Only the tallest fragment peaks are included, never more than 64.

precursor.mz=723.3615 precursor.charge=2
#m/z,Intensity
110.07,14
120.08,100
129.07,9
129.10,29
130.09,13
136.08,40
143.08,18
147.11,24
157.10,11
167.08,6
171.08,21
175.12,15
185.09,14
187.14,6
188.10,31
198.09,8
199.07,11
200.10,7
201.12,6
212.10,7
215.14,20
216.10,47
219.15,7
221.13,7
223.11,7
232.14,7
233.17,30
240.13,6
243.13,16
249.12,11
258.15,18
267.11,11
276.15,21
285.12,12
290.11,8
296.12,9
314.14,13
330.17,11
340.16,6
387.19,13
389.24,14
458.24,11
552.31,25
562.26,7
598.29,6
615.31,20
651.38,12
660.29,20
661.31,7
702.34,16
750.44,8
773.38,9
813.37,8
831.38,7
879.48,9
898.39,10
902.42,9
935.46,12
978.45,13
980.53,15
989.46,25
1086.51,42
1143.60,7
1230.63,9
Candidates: {"NTSYTEVVYLEK": 0.99}
Theoretical neutral mass: 1444.7086 Da; Cleavages seen: 10 of 11; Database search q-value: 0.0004; From protein: SFRICE_027269 (SFRICE_027269, A0A2H1V555); Location: 416-427
Peak assignments: y1 = 147.11 | y2 = 276.15 | y3 = 389.24 | y4 = 552.31 | y5 = 651.38 | y6 = 750.44 | y7 = 879.48 | y8 = 980.53 | y9 = 1143.60 | y10 = 1230.63 | b2 = 216.10 | y1-H2O = 129.10 | y1-NH3 = 130.09 | y2-H2O = 258.15 | b2-H2O = 198.09 | b2-NH3 = 199.07 | b3-H2O = 285.12 | a2 = 188.10 | internal TEV = 330.17 | imm Y = 136.08

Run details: Species in the dataset: Spodoptera frugiperda and Trichoplusia ni. Conditions of this sample: strain: Sf21; material: cells; extract: tryptic peptides, high pH reversed-phase prefractionated; method: MaxQuant Andromeda peak list, HCD FTMS. Peptides were produced with trypsin as the protease. Fragments with a clear isotope pattern were recalculated as singly charged ions.